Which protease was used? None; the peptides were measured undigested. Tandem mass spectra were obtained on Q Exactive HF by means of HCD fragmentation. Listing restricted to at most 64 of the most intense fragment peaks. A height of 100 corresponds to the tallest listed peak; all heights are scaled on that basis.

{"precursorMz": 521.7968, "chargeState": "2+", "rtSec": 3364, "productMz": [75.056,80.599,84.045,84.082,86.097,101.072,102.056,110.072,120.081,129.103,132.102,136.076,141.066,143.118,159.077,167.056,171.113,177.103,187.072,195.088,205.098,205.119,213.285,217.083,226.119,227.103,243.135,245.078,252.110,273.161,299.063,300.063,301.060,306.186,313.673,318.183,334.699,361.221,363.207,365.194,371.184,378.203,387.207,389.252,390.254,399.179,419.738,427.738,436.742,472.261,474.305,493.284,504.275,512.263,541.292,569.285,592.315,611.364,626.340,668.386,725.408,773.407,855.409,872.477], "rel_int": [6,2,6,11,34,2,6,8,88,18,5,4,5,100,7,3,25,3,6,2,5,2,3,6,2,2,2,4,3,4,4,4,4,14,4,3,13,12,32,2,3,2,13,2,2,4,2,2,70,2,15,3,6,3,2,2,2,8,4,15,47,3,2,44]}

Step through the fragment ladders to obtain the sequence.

Neutral mass 1041.579 Da (precursor m/z 521.7968, 2+).

y ions: C-terminus first, starting mass water plus a proton (19.018):
y2 205.119: +186.101 = a gap, perhaps S + V
y3 361.221: +156.102 = R
y4 474.305: +113.084 = L/I
y5 611.364: +137.059 = H
y6 668.386: +57.022 = G
y7 725.408: +57.022 = G
y8 872.477: +147.069 = F
What is left from the last y ion to MH+: 170.11 = a gap, perhaps A + V, or G + L/I

b ions read from the N-terminal end; the starting point is a proton (1.007):
b2 171.113: +170.106 = a gap, perhaps A + V, or G + L/I
b3 318.183: +147.070 = F
b(n) 569.285: +251.102 = a gap, perhaps H + N

These singly charged ions give only part of the sequence: {170.106}FGGHLR{186.101}. Read L as L or I.

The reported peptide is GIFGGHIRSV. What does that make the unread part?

- GI: calculated 170.106, observed 170.106
- SV: calculated 186.100, observed 186.101
Whole peptide: calculated 1041.572 Da, measured 1041.579.

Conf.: very high
Peak annotations: y(2) at 205.119; y(3) at 361.221; y(4) at 474.305; y(5) at 611.364; y(5)^2+ at 306.186; y(6) at 668.386; y(6)^2+ at 334.699; y(7) at 725.408; y(7)^2+ at 363.207; y(8) at 872.477; y(8)^2+ at 436.742; y(9)^2+ at 493.284; b(2) at 171.113; b(3) at 318.183; b(6) at 569.285; b(8)^2+ at 419.738; y(8)-18^2+ at 427.738; a(2) at 143.118; a(6) at 541.292; internal FG-28 at 177.103; internal GH at 195.088; internal FG at 205.098; internal GGH at 252.110; internal GGHI at 365.194; internal FGGH at 399.179; L/I immonium at 86.097; H immonium at 110.072; F immonium at 120.081